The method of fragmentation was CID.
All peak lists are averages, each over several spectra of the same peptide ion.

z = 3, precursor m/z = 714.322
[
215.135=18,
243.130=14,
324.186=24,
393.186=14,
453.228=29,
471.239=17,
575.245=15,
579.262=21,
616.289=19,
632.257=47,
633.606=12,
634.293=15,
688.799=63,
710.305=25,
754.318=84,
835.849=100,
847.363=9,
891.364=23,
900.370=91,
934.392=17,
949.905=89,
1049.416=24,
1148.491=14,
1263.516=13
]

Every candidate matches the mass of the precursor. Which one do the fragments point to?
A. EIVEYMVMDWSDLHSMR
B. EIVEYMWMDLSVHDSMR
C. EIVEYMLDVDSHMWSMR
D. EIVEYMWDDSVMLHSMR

Answer C: EIVEYMLDVDSHMWSMR. Counting the matched b and y ions gives 9 for A, 9 for B, 16 for C and 9 for D.

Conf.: almost certain
Peak assignments: [(835.849, "y13(2+)"), (900.370, "y14(2+)"), (949.905, "y15(2+)"), (754.318, "y12(2+)"), (688.799, "y11(2+)"), (632.257, "y10(2+)"), (453.228, "b4-H2O"), (710.305, "y5"), (324.186, "b3-H2O"), (1049.416, "y8"), (891.364, "y14-H2O(2+)"), (579.262, "y4"), (616.289, "b5-H2O"), (215.135, "a2"), (934.392, "y7"), (471.239, "b4"), (243.130, "b2"), (393.186, "y3"), (1148.491, "y9"), (1263.516, "y10"), (633.606, "y15(3+)"), (847.363, "y6")]